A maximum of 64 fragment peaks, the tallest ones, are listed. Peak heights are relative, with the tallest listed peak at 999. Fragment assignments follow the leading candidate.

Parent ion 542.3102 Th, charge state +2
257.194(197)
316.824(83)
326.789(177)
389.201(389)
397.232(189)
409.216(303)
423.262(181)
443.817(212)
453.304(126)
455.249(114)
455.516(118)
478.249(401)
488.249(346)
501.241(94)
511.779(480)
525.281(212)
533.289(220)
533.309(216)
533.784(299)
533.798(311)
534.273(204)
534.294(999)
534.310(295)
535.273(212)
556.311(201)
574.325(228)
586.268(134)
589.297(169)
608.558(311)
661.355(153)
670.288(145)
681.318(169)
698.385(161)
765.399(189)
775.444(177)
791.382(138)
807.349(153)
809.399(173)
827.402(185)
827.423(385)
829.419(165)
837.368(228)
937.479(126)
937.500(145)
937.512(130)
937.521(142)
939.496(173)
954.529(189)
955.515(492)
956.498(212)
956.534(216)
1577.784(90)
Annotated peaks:
- b_2, 257.194
- y_3, 423.262
- y_8++, 478.249
- precursor-H2O++, 533.309
- precursor-NH3++, 533.798
- b_5-H2O, 556.311
- b_5, 574.325
- b_6, 661.355
- y_6, 698.385
- y_7-H2O, 809.399
- y_7, 827.423
- b_8, 937.500
- y_8, 955.515
Proposed sequence: KKETSSLYK (90%)
Modifications: none
Theoretical neutral mass: 1082.5972 Da
Precursor error: +8.0 ppm
From protein: Protein NipSnap homolog 2 (Nipsnap2, O55126)
Protein positions: 62-70
Neutral mass: 1082.606 Da
Order not fixed by the main ion series: T4-S5, L7-Y8

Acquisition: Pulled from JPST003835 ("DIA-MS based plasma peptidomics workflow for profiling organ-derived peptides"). Sample from Mus musculus. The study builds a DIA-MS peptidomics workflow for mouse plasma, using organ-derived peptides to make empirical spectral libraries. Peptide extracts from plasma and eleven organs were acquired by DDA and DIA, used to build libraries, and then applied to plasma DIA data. Sample conditions: material: kidney; extract: endogenous peptide extract. Undigested sample; no protease applied. Measurements were performed with timsTOF HT as the instrument.